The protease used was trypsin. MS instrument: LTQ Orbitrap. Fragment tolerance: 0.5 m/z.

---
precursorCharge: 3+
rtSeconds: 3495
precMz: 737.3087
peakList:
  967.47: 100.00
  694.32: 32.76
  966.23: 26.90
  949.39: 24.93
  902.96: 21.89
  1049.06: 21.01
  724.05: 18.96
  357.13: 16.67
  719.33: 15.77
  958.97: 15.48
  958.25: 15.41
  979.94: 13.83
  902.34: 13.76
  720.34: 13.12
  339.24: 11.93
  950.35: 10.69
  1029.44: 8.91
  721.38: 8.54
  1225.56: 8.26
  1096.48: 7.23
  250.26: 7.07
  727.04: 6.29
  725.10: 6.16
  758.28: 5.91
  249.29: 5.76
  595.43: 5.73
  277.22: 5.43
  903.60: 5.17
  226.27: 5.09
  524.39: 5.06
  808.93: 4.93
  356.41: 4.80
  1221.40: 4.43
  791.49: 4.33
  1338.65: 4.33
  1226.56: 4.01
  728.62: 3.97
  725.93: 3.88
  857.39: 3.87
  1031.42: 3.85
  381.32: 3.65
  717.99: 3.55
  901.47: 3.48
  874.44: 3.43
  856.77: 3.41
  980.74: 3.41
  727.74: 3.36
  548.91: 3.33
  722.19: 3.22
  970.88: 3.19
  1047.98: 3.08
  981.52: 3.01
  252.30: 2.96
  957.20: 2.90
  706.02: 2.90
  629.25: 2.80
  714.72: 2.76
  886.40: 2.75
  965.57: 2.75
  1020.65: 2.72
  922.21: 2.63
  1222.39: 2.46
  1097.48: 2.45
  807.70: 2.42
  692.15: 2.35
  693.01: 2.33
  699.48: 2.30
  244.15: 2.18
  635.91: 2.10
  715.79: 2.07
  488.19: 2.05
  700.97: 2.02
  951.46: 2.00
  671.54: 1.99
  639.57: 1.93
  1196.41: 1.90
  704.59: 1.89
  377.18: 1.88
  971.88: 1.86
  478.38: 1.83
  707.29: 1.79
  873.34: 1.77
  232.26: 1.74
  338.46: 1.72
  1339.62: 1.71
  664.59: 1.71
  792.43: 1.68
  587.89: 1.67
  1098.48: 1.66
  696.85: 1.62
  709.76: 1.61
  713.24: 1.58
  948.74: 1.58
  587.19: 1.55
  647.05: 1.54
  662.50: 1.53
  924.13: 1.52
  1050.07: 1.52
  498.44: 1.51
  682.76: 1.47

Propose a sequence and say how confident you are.
#1 IYEGMMHSSC(cam)QQEMMDVK(+6): near certain, 99%

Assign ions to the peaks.
252.30 = y2, 277.22 = b2, 629.25 = y5, 758.28 = y6, 791.49 = b13²⁺, 808.93 = y13²⁺, 856.77 = b14²⁺, 874.44 = y14²⁺, 886.40 = y7, 902.96 = y15²⁺, 949.39 = b8, 950.35 = b8 isotope, 958.25 = y16-H2O²⁺, 967.47 = y16²⁺, 979.94 = b16²⁺, 1029.44 = b17²⁺, 1049.06 = y17²⁺, 1196.41 = b10